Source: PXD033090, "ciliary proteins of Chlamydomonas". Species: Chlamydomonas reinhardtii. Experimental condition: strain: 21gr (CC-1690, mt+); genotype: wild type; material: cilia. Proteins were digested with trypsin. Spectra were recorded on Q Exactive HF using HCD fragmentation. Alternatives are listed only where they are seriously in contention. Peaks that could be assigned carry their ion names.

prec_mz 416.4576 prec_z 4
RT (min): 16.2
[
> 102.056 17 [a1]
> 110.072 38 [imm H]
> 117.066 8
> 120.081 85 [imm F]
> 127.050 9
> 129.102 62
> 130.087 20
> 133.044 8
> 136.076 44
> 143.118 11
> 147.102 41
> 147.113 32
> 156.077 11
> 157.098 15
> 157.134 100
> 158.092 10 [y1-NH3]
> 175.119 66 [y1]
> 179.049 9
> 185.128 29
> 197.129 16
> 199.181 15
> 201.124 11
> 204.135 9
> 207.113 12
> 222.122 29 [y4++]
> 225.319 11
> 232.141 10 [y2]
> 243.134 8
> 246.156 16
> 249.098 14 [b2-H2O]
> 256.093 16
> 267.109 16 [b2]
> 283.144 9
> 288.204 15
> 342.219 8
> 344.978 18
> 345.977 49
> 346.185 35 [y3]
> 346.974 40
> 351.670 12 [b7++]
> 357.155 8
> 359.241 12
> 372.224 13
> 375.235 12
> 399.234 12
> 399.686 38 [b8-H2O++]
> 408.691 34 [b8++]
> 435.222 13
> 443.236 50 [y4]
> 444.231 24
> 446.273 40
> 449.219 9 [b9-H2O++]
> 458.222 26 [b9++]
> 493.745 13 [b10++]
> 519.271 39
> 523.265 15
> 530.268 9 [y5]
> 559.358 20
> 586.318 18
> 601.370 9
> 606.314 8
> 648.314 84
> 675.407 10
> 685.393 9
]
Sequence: EHGAAVHNVAFSPNGR
Estimated confidence: very strong
Modified residues: none; Explained intensity: 34%; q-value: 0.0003; Source protein: Nephrocystin 3-like N-terminal domain-containing protein (CHLRE_01g039500v5, A0A2K3E799); Species: Chlamydomonas reinhardtii